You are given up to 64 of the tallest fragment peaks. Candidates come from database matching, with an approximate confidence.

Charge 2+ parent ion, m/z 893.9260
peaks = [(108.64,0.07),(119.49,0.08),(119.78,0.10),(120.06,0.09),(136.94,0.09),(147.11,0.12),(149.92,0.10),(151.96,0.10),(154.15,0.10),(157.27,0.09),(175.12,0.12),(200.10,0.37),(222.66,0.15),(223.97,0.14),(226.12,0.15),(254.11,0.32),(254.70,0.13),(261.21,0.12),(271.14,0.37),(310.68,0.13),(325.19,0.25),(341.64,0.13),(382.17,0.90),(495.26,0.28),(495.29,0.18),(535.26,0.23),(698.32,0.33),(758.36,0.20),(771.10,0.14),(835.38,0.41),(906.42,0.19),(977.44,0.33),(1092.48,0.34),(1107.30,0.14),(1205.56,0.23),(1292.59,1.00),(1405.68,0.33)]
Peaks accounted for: 147.11 -> y(1); 200.10 -> int. AQ; 226.12 -> a(3); 254.11 -> b(3); 271.14 -> int. AAQ; 382.17 -> b(4); 495.26 -> b(5); 535.26 -> y(4); 698.32 -> y(5); 835.38 -> y(6); 906.42 -> y(7); 977.44 -> y(8); 1092.48 -> y(9); 1205.56 -> y(10); 1292.59 -> y(11); 1405.68 -> y(12)
Leading candidate: [-18.0106]-EAAQISLDAAHYLC[+57.0215]DK
Confidence in the match: moderate
Alternative assignments: nothing close

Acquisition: Source species: Prevotella intermedia ATCC 25611 = DSM 20706. Sample details: strain: ATCC 25611. Cleavage enzyme: trypsin. Instrument | Orbitrap Fusion Lumos.